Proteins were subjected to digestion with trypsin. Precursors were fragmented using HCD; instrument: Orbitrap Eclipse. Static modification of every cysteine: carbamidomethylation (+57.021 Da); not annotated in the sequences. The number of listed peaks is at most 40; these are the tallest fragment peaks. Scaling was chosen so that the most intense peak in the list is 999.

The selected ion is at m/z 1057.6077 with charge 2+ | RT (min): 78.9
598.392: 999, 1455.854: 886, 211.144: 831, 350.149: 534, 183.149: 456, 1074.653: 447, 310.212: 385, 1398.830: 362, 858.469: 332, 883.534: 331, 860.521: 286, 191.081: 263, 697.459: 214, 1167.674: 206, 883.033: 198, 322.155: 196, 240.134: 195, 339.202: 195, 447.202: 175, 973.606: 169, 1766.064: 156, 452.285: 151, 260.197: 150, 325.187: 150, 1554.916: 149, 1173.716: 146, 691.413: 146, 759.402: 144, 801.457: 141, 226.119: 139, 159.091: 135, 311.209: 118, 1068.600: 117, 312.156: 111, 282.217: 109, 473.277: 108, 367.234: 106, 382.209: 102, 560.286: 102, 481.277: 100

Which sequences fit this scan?
YWPLVGPQVTLYVPAAVLK (secure)

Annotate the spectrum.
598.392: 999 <y6+>, 1455.854: 886 <y14+>, 211.144: 831 <internal PL>, 350.149: 534 <b2+>, 183.149: 456 <internal PL-CO>, 1074.653: 447 <y10+>, 310.212: 385 <internal PLV>, 1398.830: 362 <y13+>, 858.469: 332 <unassigned>, 883.534: 331 <y17++ M+1>, 860.521: 286 <y8+>, 191.081: 263 <unassigned>, 697.459: 214 <y7+>, 1167.674: 206 <unassigned>, 883.033: 198 <y17++>, 322.155: 196 <a2+>, 240.134: 195 <internal PAA>, 339.202: 195 <internal VPAA>, 447.202: 175 <b3+>, 973.606: 169 <y9+>, 1766.064: 156 <unassigned>, 452.285: 151 <internal PAAVL>, 260.197: 150 <y2+>, 325.187: 150 <internal PQV>, 1554.916: 149 <y15+>, 1173.716: 146 <y11+>, 691.413: 146 <y13-NH3++>, 759.402: 144 <unassigned>, 801.457: 141 <unassigned>, 226.119: 139 <internal PQ>, 159.091: 135 <immonium W>, 311.209: 118 <unassigned>, 1068.600: 117 <unassigned>, 312.156: 111 <unassigned>, 282.217: 109 <unassigned>, 473.277: 108 <internal LYVP>, 367.234: 106 <internal PLVG>, 382.209: 102 <internal VGPQ>, 560.286: 102 <b4+>, 481.277: 100 <unassigned>

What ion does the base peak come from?
Identity of m/z 598.392: y6+ - the last 6 residues (PAAVLK), charge 1+.

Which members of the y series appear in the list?
y2, y6, y7, y8, y9, y10, y11, y13, y14, y15 and y17.

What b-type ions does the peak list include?
b2, b3 and b4.

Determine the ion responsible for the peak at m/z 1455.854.
mz=1455.854; ion=y14+; description=the last 14 residues (GPQVTLYVPAAVLK), charge 1+